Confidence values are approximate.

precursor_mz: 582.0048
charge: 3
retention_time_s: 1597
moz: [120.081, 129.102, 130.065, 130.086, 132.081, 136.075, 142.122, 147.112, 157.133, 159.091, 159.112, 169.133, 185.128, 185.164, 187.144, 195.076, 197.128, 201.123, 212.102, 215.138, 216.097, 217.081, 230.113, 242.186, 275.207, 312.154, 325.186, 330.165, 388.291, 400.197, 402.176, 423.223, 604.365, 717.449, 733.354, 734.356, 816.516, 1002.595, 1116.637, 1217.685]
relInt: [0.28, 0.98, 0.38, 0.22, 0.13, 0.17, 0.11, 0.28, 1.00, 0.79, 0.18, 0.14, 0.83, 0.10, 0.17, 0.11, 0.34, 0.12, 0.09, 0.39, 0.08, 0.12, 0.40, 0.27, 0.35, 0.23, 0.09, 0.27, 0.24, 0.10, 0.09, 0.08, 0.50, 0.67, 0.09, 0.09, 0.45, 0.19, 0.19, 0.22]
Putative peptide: LALTQTNWVISELKK 99%
Chemical formula: C80H134N20O23
Monoisotopic mass: 1742.9931 Da
Share of listed intensity explained: 83%
Backbone bonds with an ion: 10 of 14
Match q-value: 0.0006
Fragment assignments: {"157.13": "a2", "129.10": "y1-H2O", "185.13": "b2", "159.09": "W immonium", "717.45": "y6", "604.37": "y5", "816.52": "y7", "230.11": "TQ internal", "215.14": "LT internal", "275.21": "y2", "197.13": "LT-H2O internal", "147.11": "y1", "330.17": "ISE internal", "242.19": "LK internal", "388.29": "y3", "312.15": "ISE-H2O internal", "1217.69": "y10", "130.09": "y1-NH3", "1002.60": "y8", "1116.64": "y9", "187.14": "LT-CO internal", "217.08": "SE internal", "201.12": "IS internal", "400.20": "NWV internal", "402.18": "TNW internal", "212.10": "TQ-H2O internal", "216.10": "TN internal"}

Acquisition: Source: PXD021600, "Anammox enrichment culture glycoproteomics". The study covers Candidatus Kuenenia stuttgartensis and Candidatus Brocadia sapporoensis. Experimental condition: material: enrichment culture biomass. The peptides come from proteins digested with trypsin. The peptide ions were fragmented by HCD; the mass spectrometer was Q Exactive.